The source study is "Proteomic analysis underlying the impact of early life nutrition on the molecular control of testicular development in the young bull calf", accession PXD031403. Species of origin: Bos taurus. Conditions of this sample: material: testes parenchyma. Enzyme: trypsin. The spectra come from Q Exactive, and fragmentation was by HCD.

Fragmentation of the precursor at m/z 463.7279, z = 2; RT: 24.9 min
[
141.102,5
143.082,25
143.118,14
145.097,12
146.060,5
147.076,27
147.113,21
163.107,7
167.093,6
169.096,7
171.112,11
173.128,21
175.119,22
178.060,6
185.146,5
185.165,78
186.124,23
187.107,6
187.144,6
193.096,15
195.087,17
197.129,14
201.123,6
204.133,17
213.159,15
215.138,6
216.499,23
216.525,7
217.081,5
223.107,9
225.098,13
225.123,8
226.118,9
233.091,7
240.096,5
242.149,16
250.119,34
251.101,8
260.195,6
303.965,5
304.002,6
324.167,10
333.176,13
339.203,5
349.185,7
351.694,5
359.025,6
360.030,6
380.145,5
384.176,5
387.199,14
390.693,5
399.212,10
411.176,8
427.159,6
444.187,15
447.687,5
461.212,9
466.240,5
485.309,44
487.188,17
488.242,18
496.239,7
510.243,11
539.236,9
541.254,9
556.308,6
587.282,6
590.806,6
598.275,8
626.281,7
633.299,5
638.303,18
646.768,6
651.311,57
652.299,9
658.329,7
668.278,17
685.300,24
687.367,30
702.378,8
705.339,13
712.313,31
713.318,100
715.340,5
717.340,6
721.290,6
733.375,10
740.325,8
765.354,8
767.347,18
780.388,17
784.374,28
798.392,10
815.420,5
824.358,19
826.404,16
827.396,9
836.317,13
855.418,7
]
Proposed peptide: AAVSHWQQ
Conf.: 98%
Other contenders: none in contention
Elemental formula: C41H59N13O12; Explained intensity: 17%; Bonds covered: 6 of 7; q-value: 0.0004; Species: Bos taurus; Precursor neutral mass: 925.441 Da; Residues the ladder does not order: W6-Q7
Annotated peaks:
y_6: 784.37
y_1: 147.08
b_2: 143.08
y_5: 685.30
y_6-17: 767.35
b_7: 780.39
y_5-17: 668.28
b_3: 242.15
y_3-17: 444.19
y_3: 461.21
y_4: 598.28
y_7: 855.42
b_5: 466.24
b_7(2+): 390.69
y_6-17(2+): 384.18